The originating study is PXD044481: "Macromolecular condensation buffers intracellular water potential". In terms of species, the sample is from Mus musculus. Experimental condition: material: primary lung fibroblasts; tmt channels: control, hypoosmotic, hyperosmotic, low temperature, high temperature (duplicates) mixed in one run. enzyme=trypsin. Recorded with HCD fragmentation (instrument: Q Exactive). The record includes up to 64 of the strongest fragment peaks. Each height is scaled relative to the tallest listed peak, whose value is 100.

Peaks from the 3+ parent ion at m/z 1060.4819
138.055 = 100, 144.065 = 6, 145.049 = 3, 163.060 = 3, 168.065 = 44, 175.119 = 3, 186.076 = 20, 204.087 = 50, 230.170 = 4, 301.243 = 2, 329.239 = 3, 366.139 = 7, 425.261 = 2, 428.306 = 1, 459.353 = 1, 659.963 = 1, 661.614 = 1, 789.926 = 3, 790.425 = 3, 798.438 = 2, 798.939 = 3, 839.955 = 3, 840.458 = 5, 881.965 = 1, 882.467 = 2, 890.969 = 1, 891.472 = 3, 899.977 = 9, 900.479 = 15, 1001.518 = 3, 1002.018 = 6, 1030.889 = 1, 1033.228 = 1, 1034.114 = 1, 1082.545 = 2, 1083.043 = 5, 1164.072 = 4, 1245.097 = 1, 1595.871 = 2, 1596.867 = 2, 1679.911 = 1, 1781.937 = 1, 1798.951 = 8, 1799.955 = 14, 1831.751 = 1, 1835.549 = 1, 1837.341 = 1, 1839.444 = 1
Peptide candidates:
1. [+229.1629]-VVN[+1581.5551]STTGPGEHLR at M+2	0.90
Mods: a TMT 6/10/11-plex tag on the N-terminus and an N-glycan of composition HexNAc3Hex6 on N3
Monoisotopic mass: 3176.4181 Da
Explained intensity: 87%
Backbone bonds with an ion: 4 of 12
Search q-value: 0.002
Protein: Thrombospondin-1 (Thbs1, P35441)
Residues: 1065-1077
Species: Mus musculus
Precursor neutral mass: 3178.424 Da (M+2 peak)
Ions assigned:
138.055 = 100 ox HexNAc fragment, 144.065 = 6 ox HexNAc fragment, 145.049 = 3 n/a, 163.060 = 3 n/a, 168.065 = 44 ox HexNAc-2H2O, 175.119 = 3 y1, 186.076 = 20 ox HexNAc-H2O, 204.087 = 50 ox HexNAc, 230.170 = 4 intact tag, 301.243 = 2 a1, 329.239 = 3 b1, 366.139 = 7 ox HexHexNAc, 425.261 = 2 y3, 428.306 = 1 b2, 459.353 = 1 n/a, 659.963 = 1 n/a, 661.614 = 1 n/a, 789.926 = 3 n/a, 790.425 = 3 n/a, 798.438 = 2 Y0^2+, 798.939 = 3 Y0^2+ isotope, 839.955 = 3 n/a, 840.458 = 5 n/a, 881.965 = 1 n/a, 882.467 = 2 n/a, 890.969 = 1 n/a, 891.472 = 3 n/a, 899.977 = 9 Y1^2+, 900.479 = 15 Y1^2+ isotope, 1001.518 = 3 Y2^2+, 1002.018 = 6 Y2^2+ isotope, 1030.889 = 1 n/a, 1033.228 = 1 n/a, 1034.114 = 1 n/a, 1082.545 = 2 Y3^2+, 1083.043 = 5 Y3^2+ isotope, 1164.072 = 4 n/a, 1245.097 = 1 n/a, 1595.871 = 2 Y0, 1596.867 = 2 Y0 isotope, 1679.911 = 1 n/a, 1781.937 = 1 n/a, 1798.951 = 8 Y1, 1799.955 = 14 Y1 isotope, 1831.751 = 1 n/a, 1835.549 = 1 n/a, 1837.341 = 1 n/a, 1839.444 = 1 n/a